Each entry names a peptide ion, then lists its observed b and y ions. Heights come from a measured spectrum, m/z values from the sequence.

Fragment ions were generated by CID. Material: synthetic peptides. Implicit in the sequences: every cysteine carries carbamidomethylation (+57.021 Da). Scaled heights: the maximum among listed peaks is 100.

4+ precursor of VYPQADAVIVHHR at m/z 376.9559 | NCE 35
150.42; 1 <y3+++> / 156.59; 1 <y2++> / 175.12; 3 <y1>
183.44; 1 <y4+++> / 221.13; 1 <y5+++> / 225.12; 2 <y3++>
254.16; 4 <y6+++> / 263.14; 22 <b2> / 274.66; 10 <y4++>
277.84; 7 <y7+++> / 312.18; 2 <y2> / 316.18; 26 <y8+++>
331.20; 52 <y5++> / 339.86; 19 <y9+++> / 360.19; 8 <b3>
380.73; 2 <y6++> / 382.54; 1 <y10+++> / 414.89; 100 <y11+++>
416.25; 89 <y7++> / 444.23; 1 <b12+++> / 449.24; 4 <y3>
469.25; 4 <y12+++> / 473.76; 90 <y8++> / 488.25; 31 <b4>
509.28; 48 <y9++> / 548.31; 5 <y4> / 559.29; 8 <b5>
573.31; 1 <y10++> / 597.32; 1 <b11++> / 661.39; 1 <y5>
665.85; 1 <b12++> / 674.31; 4 <b6> / 745.35; 2 <b7>
844.42; 1 <b8>

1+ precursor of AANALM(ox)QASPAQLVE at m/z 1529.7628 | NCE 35
441.25; 1 <b5> / 488.27; 1 <y4> / 588.28; 2 <b6>
656.36; 20 <y6> / 716.34; 6 <b7> / 743.39; 14 <y7>
787.38; 14 <b8> / 814.43; 2 <y8> / 874.41; 30 <b9>
942.49; 8 <y9> / 971.46; 2 <b10> / 1042.50; 14 <b11>
1089.52; 12 <y10> / 1170.56; 26 <b12> / 1202.61; 7 <y11>
1273.65; 3 <y12> / 1283.64; 59 <b13> / 1382.71; 100 <b14>
1387.69; 6 <y13>

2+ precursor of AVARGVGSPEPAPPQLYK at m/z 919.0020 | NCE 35
310.18; 3 <y2> / 398.23; 3 <b9++> / 398.25; 3 <b4>
423.26; 3 <y3> / 455.27; 1 <b5> / 511.27; 1 <b11++>
521.78; 1 <y9++> / 546.79; 1 <b12++> / 551.32; 1 <y4>
554.34; 6 <b6> / 570.31; 1 <y10++> / 595.32; 1 <b13++>
611.36; 4 <b7> / 613.82; 1 <y11++> / 642.34; 1 <y12++>
643.85; 1 <b14++> / 648.37; 7 <y5> / 698.39; 12 <b8>
707.88; 4 <b15++> / 720.38; 1 <y14++> / 745.42; 83 <y6>
764.42; 10 <b16++> / 795.45; 3 <b9> / 798.43; 3 <y15++>
816.46; 3 <y7> / 833.95; 7 <y16++> / 845.95; 10 <b17++>
883.48; 3 <y17++> / 913.51; 1 <y8> / 924.49; 20 <b10>
1021.54; 3 <b11> / 1042.56; 2 <y9> / 1092.58; 100 <b12>
1139.61; 13 <y10> / 1189.63; 7 <b13> / 1226.64; 3 <y11>
1283.66; 9 <y12> / 1286.69; 1 <b14> / 1382.73; 2 <y13>
1414.74; 7 <b15> / 1439.75; 5 <y14> / 1527.83; 12 <b16>
1595.85; 1 <y15> / 1666.89; 1 <y16> / 1690.89; 5 <b17>

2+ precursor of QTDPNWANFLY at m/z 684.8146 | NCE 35
230.11; 3 <b2> / 295.17; 40 <y2> / 345.14; 13 <b3>
442.19; 24 <b4> / 442.23; 24 <y3> / 556.24; 64 <b5>
556.28; 64 <y4> / 627.31; 83 <y5> / 742.32; 100 <b6>
813.35; 61 <b7> / 813.39; 61 <y6> / 927.40; 35 <b8>
927.44; 35 <y7> / 1024.49; 9 <y8> / 1074.46; 90 <b9>
1139.52; 1 <y9> / 1187.55; 43 <b10>

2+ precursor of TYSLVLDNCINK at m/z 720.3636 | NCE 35
261.16; 10 <y2> / 265.12; 8 <b2> / 352.15; 3 <b3>
374.24; 4 <y3> / 438.72; 1 <y7++> / 465.23; 7 <b4>
488.25; 1 <y8++> / 534.27; 10 <y4> / 544.79; 1 <y9++>
564.30; 22 <b5> / 588.31; 6 <y10++> / 648.31; 20 <y5>
669.84; 1 <y11++> / 677.39; 18 <b6> / 763.34; 61 <y6>
792.41; 11 <b7> / 876.42; 100 <y7> / 906.46; 4 <b8>
975.49; 35 <y8> / 1066.49; 4 <b9> / 1088.58; 10 <y9>
1175.61; 28 <y10> / 1179.57; 11 <b10> / 1293.61; 8 <b11>
1338.67; 1 <y11>

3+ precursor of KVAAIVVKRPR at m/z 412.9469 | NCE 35
150.11; 1 <b3++> / 175.12; 1 <y1> / 214.64; 1 <y3++>
228.17; 2 <b2> / 242.17; 1 <b5++> / 272.17; 1 <y2>
278.69; 1 <y4++> / 299.21; 1 <b3> / 328.22; 1 <y5++>
341.24; 1 <b7++> / 370.24; 1 <b4> / 377.76; 3 <y6++>
405.28; 1 <b8++> / 428.27; 1 <y3> / 434.30; 5 <y7++>
469.82; 7 <y8++> / 483.33; 1 <b5> / 483.33; 1 <b9++>
505.34; 100 <y9++> / 554.87; 89 <y10++> / 582.40; 1 <b6>
655.44; 1 <y5> / 681.47; 1 <b7> / 754.50; 1 <y6>
867.59; 1 <y7>

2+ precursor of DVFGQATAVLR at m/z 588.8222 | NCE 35
175.12; 3 <y1> / 215.10; 7 <b2> / 280.18; 1 <y5++>
288.20; 19 <y2> / 362.17; 10 <b3> / 379.73; 2 <y7++>
387.27; 14 <y3> / 408.24; 1 <y8++> / 419.19; 6 <b4>
458.31; 15 <y4> / 481.77; 100 <y9++> / 531.31; 3 <y10++>
547.25; 14 <b5> / 559.36; 25 <y5> / 618.29; 12 <b6>
630.39; 31 <y6> / 719.34; 6 <b7> / 758.45; 10 <y7>
790.37; 6 <b8> / 815.47; 30 <y8> / 889.44; 13 <b9>
962.54; 17 <y9> / 1002.53; 6 <b10>

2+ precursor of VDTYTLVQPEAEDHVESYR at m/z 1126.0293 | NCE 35
316.15; 1 <b3> / 338.18; 1 <y2> / 425.21; 3 <y3>
479.21; 1 <b4> / 553.25; 1 <y9++> / 554.26; 4 <y4>
580.26; 1 <b5> / 617.77; 1 <y10++> / 653.33; 3 <y5>
666.30; 2 <y11++> / 693.35; 8 <b6> / 730.33; 2 <y12++>
779.86; 2 <y13++> / 790.38; 11 <y6> / 792.41; 8 <b7>
799.87; 1 <b14++> / 836.40; 3 <y14++> / 886.93; 3 <y15++>
905.41; 6 <y7> / 920.47; 7 <b8> / 957.44; 1 <b17++>
968.46; 3 <y16++> / 1017.53; 1 <b9> / 1018.98; 19 <y17++>
1034.45; 4 <y8> / 1076.50; 1 <y18++> / 1105.49; 7 <y9>
1146.57; 1 <b10> / 1217.60; 1 <b11> / 1234.53; 3 <y10>
1331.59; 100 <y11> / 1346.65; 1 <b12> / 1459.64; 30 <y12>
1461.67; 6 <b13> / 1558.71; 15 <y13> / 1598.73; 2 <b14>
1671.80; 3 <y14> / 1697.80; 3 <b15> / 1772.84; 1 <y15>
1826.84; 2 <b16> / 1913.88; 1 <b17>

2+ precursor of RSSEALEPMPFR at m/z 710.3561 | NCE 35
244.14; 1 <b2> / 322.19; 1 <y2> / 331.17; 2 <b3>
387.19; 1 <b7++> / 388.69; 1 <y6++> / 419.24; 5 <y3>
435.72; 1 <b8++> / 445.23; 1 <y7++> / 460.22; 10 <b4>
501.24; 1 <b9++> / 531.25; 3 <b5> / 545.27; 1 <y9++>
549.77; 1 <b10++> / 550.28; 1 <y4> / 588.79; 1 <y10++>
623.30; 1 <b11++> / 644.34; 10 <b6> / 647.33; 100 <y5>
773.38; 83 <b7> / 776.38; 4 <y6> / 870.43; 1 <b8>
889.46; 4 <y7> / 960.50; 18 <y8> / 1001.47; 27 <b9>
1089.54; 2 <y9> / 1098.52; 1 <b10> / 1176.57; 5 <y10>
1245.59; 11 <b11> / 1263.60; 12 <y11>

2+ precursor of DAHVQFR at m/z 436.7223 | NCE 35
175.12; 2 <y1> / 187.07; 1 <b2> / 212.10; 1 <b4++>
275.16; 1 <y4++> / 276.13; 1 <b5++> / 322.19; 6 <y2>
324.13; 20 <b3> / 343.69; 100 <y5++> / 349.67; 1 <b6++>
379.21; 31 <y6++> / 423.20; 9 <b4> / 450.25; 26 <y3>
549.31; 38 <y4> / 551.26; 4 <b5> / 686.37; 4 <y5>
698.33; 2 <b6>

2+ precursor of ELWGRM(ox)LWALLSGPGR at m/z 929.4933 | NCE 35
329.19; 1 <y3> / 386.21; 9 <y4> / 429.21; 5 <b3>
473.25; 22 <y5> / 478.77; 2 <y9++> / 486.23; 6 <b4>
535.31; 4 <y10++> / 580.29; 6 <b9++> / 586.33; 30 <y6>
642.34; 21 <b5> / 693.37; 3 <b11++> / 699.41; 28 <y7>
715.39; 25 <y13++> / 736.89; 7 <b12++> / 765.40; 10 <b13++>
770.45; 37 <y8> / 789.37; 11 <b6> / 808.43; 33 <y14++>
842.44; 19 <b15++> / 864.97; 100 <y15++> / 902.46; 48 <b7>
956.53; 33 <y9> / 1069.62; 25 <y10> / 1088.53; 16 <b8>
1159.57; 11 <b9> / 1216.65; 22 <y11> / 1272.66; 23 <b10>
1372.75; 1 <y12> / 1385.74; 13 <b11> / 1429.77; 22 <y13>
1472.77; 9 <b12> / 1529.79; 6 <b13> / 1615.85; 8 <y14>
1626.85; 1 <b14> / 1683.87; 6 <b15> / 1728.94; 8 <y15>

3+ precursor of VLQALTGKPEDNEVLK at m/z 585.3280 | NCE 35
213.16; 13 <b2> / 260.20; 1 <y2> / 341.22; 16 <b3>
359.19; 1 <y6++> / 359.27; 1 <y3> / 406.26; 1 <b8++>
412.26; 11 <b4> / 454.78; 1 <b9++> / 472.24; 23 <y8++>
488.31; 1 <y4> / 525.34; 19 <b5> / 536.29; 13 <y9++>
564.80; 95 <y10++> / 576.82; 2 <b11++> / 602.35; 2 <y5>
615.32; 78 <y11++> / 626.39; 20 <b6> / 633.84; 1 <b12++>
671.86; 63 <y12++> / 683.41; 3 <b7> / 698.36; 11 <b13++>
707.38; 100 <y13++> / 717.38; 1 <y6> / 804.44; 1 <b15++>
811.50; 9 <b8> / 846.42; 1 <y7> / 943.47; 10 <y8>
1037.60; 1 <b10> / 1413.76; 1 <y13>